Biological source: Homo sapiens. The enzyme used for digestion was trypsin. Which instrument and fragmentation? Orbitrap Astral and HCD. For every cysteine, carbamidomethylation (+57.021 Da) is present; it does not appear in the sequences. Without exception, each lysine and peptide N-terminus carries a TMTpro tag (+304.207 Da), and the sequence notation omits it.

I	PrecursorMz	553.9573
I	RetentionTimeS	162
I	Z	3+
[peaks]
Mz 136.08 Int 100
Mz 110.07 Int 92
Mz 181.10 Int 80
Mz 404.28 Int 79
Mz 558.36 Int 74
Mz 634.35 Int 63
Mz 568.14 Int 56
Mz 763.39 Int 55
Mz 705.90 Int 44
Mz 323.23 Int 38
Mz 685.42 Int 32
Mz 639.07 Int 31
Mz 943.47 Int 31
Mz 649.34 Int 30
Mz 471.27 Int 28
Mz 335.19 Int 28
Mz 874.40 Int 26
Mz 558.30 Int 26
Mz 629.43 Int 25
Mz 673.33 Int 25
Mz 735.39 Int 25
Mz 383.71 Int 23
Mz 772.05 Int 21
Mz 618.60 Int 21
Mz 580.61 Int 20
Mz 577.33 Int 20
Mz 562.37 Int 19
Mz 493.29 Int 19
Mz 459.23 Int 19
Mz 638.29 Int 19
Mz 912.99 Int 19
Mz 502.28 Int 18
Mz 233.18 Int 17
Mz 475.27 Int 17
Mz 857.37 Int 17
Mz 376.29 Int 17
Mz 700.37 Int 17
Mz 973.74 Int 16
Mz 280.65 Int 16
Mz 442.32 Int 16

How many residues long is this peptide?
Residues: 13.

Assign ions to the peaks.
471.27	y4+
558.30	y5+ +S
673.33	y6+ +D
874.40	y8+ +NS
404.28	b1+ +V
558.36	b3+ +PG
857.37	y8-NH3+
376.29	a1+

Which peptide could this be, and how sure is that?
VPGVENSDSPAQR (prob. 99%)